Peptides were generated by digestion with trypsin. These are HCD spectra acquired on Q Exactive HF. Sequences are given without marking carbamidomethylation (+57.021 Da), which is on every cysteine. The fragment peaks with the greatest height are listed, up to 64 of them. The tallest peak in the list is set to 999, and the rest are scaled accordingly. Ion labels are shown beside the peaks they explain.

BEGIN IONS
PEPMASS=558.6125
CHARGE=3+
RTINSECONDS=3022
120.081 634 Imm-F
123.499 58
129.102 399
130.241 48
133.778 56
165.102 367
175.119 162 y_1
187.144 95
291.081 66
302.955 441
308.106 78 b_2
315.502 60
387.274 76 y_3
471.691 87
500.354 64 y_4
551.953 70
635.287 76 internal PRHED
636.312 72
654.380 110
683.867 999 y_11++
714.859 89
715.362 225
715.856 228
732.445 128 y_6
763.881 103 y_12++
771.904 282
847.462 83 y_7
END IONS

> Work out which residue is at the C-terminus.
R = arginine.

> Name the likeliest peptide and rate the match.
FCPRHEDMTLLVR - 0.99

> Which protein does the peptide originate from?
TGF-beta-activated kinase 1 and MAP3K7-binding protein 1 (TAB1, Q15750), residues 351 to 363.

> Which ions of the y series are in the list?
y1, y3, y4, y6, y7, y11 and y12.

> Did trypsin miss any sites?
1, after R4.